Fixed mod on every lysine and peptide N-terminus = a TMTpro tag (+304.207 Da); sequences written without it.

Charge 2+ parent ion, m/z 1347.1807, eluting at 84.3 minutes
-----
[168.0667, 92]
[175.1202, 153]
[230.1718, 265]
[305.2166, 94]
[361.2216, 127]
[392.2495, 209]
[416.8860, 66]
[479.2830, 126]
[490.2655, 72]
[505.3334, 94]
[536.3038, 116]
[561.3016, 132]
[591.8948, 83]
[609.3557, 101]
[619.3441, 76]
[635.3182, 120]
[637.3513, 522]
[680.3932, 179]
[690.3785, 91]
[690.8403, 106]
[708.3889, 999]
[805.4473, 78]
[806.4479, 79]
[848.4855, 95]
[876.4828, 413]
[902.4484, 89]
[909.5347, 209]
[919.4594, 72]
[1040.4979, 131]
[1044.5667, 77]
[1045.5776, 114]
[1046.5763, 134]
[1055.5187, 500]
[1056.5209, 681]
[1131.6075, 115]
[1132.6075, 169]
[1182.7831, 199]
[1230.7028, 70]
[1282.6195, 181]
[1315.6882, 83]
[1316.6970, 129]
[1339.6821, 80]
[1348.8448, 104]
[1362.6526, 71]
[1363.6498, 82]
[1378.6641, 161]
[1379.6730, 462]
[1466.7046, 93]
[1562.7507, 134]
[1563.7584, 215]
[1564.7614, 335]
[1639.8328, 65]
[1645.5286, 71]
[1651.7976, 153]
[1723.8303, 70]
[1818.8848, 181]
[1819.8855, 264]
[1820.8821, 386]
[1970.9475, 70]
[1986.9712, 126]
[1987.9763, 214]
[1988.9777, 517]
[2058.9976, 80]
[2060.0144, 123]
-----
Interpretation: SSGTAPAPASPSPPEPGPGGEAESVR, 99%
Monoisotopic mass: 2692.3265 Da; Mass error: +7.6 ppm; Backbone bonds with an ion: 15 of 25; From protein: Spastin (Spast, Q9QYY8); Protein's organism: Mus musculus; Precursor neutral mass: 2692.347 Da
Labelled peaks: 708.3889 = b5; 637.3513 = b4; 1055.5187 = y11; 876.4828 = b7; 1564.7614 = y16 13C2; 1563.7584 = y16 13C; 392.2495 = b1; 680.3932 = a5; 1378.6641 = y14; 175.1202 = y1; 1562.7507 = y16; 561.3016 = y5; 1316.6970 = b12 13C; 361.2216 = y3; 479.2830 = b2; 536.3038 = b3; 1131.6075 = b10; 609.3557 = a4; 848.4855 = a7; 305.2166 = intact tag; 690.3785 = b5-H2O; 1315.6882 = b12; 806.4479 = b6 13C; 805.4473 = b6; 1044.5667 = b9; 619.3441 = b4-H2O; 490.2655 = y4

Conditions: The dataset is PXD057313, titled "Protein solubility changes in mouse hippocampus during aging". Species of origin: Mus musculus. Experimental condition: run type: fraction series; material: hippocampus; fraction: 20. enzyme=trypsin. Fragmentation by HCD; spectra measured on Orbitrap Exploris 480.